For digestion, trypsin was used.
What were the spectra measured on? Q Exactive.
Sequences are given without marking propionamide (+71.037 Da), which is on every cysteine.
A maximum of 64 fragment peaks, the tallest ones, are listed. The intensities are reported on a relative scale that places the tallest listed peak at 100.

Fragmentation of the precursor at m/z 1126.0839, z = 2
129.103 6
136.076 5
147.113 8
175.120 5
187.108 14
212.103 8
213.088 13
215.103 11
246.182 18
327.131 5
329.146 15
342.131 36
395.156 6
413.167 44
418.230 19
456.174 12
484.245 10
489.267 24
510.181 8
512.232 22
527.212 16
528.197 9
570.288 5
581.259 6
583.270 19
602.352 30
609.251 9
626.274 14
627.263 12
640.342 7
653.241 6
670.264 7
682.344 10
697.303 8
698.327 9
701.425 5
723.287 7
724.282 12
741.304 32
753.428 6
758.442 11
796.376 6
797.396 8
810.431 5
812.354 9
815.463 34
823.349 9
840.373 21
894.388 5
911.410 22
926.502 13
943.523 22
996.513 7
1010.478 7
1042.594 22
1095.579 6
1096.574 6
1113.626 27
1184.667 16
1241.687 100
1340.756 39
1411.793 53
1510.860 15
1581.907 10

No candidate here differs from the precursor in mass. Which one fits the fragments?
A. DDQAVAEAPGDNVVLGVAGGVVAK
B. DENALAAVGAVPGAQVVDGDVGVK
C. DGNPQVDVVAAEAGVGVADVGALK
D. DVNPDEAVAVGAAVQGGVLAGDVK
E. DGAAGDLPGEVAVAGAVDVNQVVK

Answer: D

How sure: 99%
Fragment assignments:
147.113	y1
246.182	y2
418.230	y4
489.267	y5
602.352	y6
701.425	y7
758.442	y8
815.463	y9
943.523	y10
1042.594	y11
1113.626	y12
1184.667	y13
1241.687	y14
1340.756	y15
1411.793	y16
1510.860	y17
1581.907	y18
215.103	b2
329.146	b3
670.264	b6
741.304	b7
840.373	b8
911.410	b9
1010.478	b10
129.103	y1-H2O
926.502	y10-NH3
653.241	b6-NH3
724.282	b7-NH3
823.349	b8-NH3
894.388	b9-NH3
187.108	a2
212.103	int(NP)
213.088	int(PD)
327.131	int(NPD)
342.131	int(PDE)
413.167	int(PDEA)
456.174	int(NPDE)
512.232	int(PDEAV)
583.270	int(PDEAVA)